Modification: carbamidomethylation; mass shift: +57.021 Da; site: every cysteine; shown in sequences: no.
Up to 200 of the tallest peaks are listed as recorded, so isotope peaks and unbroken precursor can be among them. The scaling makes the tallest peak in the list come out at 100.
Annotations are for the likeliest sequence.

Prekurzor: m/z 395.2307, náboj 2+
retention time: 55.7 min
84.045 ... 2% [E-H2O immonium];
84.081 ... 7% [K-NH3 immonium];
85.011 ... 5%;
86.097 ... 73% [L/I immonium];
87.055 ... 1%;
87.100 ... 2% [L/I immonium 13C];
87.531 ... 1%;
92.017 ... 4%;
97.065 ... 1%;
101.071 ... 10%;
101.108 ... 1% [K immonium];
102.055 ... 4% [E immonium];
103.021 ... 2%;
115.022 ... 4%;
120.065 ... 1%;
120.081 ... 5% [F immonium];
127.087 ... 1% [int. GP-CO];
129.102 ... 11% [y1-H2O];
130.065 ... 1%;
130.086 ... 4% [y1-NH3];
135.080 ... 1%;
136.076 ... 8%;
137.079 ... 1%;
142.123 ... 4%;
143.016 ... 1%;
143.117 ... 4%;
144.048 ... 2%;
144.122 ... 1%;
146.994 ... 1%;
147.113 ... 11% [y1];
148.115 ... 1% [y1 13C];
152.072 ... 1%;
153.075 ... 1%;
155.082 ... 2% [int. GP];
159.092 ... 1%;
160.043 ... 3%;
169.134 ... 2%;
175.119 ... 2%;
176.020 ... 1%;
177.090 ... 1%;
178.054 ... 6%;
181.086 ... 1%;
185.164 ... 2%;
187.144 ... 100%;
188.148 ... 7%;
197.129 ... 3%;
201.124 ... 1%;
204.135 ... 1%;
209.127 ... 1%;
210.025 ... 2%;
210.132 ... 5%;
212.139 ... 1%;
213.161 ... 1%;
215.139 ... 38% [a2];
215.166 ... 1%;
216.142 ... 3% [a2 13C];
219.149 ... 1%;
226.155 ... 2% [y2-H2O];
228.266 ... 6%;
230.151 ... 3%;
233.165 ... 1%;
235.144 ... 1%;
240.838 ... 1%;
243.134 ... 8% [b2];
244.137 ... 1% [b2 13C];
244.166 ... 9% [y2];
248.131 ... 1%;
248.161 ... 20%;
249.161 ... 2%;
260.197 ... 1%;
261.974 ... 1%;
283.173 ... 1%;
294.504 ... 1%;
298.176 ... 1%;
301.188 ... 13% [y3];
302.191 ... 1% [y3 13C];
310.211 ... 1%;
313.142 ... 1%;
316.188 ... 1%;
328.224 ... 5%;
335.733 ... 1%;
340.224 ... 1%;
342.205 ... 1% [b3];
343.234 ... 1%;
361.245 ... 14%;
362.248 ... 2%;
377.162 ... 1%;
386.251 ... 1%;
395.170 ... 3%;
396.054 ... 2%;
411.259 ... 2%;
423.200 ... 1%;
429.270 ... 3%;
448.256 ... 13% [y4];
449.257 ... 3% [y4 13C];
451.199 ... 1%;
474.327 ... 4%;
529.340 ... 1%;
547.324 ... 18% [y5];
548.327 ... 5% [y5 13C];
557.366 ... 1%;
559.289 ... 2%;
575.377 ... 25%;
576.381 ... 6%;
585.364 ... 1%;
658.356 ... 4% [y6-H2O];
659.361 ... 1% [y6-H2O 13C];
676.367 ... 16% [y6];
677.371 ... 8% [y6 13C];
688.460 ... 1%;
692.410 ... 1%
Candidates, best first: {"LEVFGPK": 0.99}
Mods: none | Elemental formula: C38H60N8O10 | Calculated mass: 788.4432 Da | Precursor mass error: +4.6 ppm | Backbone bonds with an ion: 6 of 6 | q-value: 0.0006 | Neutral mass: 788.447 Da

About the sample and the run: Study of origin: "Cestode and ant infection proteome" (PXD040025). Origin (species): Temnothorax nylanderi. Protease for the digest: trypsin. The instrument was Q Exactive HF, and the fragmentation method was HCD.